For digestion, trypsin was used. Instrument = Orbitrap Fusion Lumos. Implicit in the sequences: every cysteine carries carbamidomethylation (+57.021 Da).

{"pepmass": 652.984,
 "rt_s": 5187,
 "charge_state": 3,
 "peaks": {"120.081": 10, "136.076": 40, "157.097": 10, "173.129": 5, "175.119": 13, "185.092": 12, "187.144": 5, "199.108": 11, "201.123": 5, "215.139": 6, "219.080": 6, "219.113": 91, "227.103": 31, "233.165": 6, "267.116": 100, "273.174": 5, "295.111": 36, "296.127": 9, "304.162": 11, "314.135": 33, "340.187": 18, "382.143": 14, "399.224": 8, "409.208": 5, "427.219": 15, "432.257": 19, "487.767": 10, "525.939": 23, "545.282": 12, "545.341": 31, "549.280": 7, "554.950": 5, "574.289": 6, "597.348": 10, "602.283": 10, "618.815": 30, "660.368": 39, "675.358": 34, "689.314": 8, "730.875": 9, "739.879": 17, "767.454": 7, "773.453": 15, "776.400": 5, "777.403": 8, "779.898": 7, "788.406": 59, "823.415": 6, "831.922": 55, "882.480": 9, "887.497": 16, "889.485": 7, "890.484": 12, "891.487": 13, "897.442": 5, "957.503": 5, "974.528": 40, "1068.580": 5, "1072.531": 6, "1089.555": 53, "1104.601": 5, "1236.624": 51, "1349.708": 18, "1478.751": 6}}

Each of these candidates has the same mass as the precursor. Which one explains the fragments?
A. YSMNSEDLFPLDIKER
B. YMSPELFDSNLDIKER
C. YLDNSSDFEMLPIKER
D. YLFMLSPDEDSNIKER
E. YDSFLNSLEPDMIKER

Answer: B
b and y ion matches: 10 for A, 23 for B, 6 for C, 6 for D and 6 for E.

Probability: 99%
Interpreted peaks: {"y1": 175.119, "y2": 304.162, "y3": 432.257, "y4": 545.341, "y4++": 273.174, "y5": 660.368, "y6": 773.453, "y7": 887.497, "y8": 974.528, "y8++": 487.767, "y9": 1089.555, "y9++": 545.282, "y10": 1236.624, "y10++": 618.815, "y11": 1349.708, "y11++": 675.358, "y12": 1478.751, "y12++": 739.879, "y13++": 788.406, "y13+++": 525.939, "y14++": 831.922, "y14+++": 554.950, "y15++": 897.442, "b2": 295.111, "b3": 382.143, "y8-NH3": 957.503, "y9-NH3": 1072.531, "y12-H2O++": 730.875, "y13-NH3++": 779.898, "y14-NH3++": 823.415, "a2": 267.116, "int(SP-CO)": 157.097, "int(SP)": 185.092, "int(PE-CO)": 199.108, "int(MS)": 219.080, "int(PE)": 227.103, "int(SPE-H2O)": 296.127, "int(SPE)": 314.135, "int(PEL)": 340.187, "int(SPEL)": 427.219, "int(PELFD)": 602.283, "int(PELFDS)": 689.314, "imm F": 120.081, "imm Y": 136.076}